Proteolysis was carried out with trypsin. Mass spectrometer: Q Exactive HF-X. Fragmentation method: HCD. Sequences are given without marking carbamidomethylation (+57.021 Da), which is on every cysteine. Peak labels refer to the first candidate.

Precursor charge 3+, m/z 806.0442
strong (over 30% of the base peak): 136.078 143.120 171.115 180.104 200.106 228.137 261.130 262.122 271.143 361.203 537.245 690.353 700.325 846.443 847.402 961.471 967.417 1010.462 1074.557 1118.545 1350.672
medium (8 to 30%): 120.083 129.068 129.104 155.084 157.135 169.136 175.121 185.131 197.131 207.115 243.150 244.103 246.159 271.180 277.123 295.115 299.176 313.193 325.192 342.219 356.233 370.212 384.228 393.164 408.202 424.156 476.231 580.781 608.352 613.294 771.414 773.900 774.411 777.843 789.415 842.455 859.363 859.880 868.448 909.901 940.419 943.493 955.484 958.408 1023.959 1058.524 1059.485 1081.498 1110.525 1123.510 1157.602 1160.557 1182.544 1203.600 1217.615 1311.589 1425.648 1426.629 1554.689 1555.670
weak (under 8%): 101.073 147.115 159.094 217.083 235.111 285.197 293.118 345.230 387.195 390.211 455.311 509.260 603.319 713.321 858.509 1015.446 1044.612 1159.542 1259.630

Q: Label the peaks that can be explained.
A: y1 +R = 175.121, y2 +W = 361.203, y3 +D = 476.231, y4 +H = 613.294, y5 +S = 700.325, y6 +F = 847.402, y7 +Y = 1010.462, y8 +A = 1081.498, y9 +T = 1182.544, y10 +E = 1311.589, y11 +N = 1425.648, y11++ = 713.321, y12 +E = 1554.689, y12++ = 777.843, y14++ +TY = 909.901, y15++ +D = 967.417, y16++ +L = 1023.959, y17++ +A = 1059.485, y19++ +GA = 1123.510, b2 +VA = 171.115, b3 +G = 228.137, b4 +A = 299.176, b5 +A = 370.212, y15-H2O++ = 958.408, y16-NH3++ = 1015.446, a2 = 143.120, a4 = 271.180, a5 = 342.219, int(AGA) = 200.106, int(AGAA) = 271.143, int(GAAL) = 313.193, Imm-F = 120.083, Imm-Y = 136.078, Imm-W = 159.094

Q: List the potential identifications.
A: VAGAALDTYENETAYFSHDWR [0.99]
Likely also present: IM(+15.99)FEIDGVSEEVAR [z=2] - y2 = 246.159, b2 = 261.130, y3 = 345.230, b3 = 408.202, b4 = 537.245, y5 = 603.319, y6 = 690.353, y7 = 789.415, y8 = 846.443, y9 = 961.471, y10 = 1074.557, y11 = 1203.600, y12 = 1350.672